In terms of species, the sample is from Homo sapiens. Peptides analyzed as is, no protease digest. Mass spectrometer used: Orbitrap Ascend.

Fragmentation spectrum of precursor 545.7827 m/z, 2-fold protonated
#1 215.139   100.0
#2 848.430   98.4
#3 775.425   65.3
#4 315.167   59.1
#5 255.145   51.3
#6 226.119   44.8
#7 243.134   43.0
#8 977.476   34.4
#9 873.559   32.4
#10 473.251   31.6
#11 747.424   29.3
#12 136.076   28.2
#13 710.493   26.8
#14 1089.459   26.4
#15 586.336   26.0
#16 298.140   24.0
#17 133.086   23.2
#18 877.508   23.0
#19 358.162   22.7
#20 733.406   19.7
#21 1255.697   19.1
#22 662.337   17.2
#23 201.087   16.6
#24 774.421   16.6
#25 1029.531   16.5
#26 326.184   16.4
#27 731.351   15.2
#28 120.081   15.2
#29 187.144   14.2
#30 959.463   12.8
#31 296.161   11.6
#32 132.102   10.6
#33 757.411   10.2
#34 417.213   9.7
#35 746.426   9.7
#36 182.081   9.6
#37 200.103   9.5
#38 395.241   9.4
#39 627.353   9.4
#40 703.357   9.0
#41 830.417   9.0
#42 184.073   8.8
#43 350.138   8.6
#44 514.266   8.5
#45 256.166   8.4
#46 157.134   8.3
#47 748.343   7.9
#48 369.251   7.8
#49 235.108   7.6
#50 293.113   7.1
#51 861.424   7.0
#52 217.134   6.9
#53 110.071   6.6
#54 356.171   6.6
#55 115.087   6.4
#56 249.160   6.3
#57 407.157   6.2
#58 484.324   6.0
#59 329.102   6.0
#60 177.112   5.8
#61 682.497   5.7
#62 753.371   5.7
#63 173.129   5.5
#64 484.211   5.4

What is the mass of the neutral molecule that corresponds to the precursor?
(m/z − 1.00728) × 2 = 1089.551 Da.

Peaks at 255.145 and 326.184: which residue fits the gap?
The interval measures 71.039 and matches alanine (A), residue mass 71.037.

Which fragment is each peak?
110.071 -> imm(H); 120.081 -> imm(F); 215.139 -> a2; 243.134 -> b2; 255.145 -> y2; 326.184 -> y3; 356.171 -> int. FAH; 358.162 -> b3; 473.251 -> y4; 586.336 -> y5; 733.406 -> y6; 830.417 -> y7-H2O; 848.430 -> y7; 959.463 -> y8-H2O; 977.476 -> y8

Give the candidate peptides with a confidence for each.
{"LEDFIFAHV": "secure, 99%"}

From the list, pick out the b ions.
b2 and b3.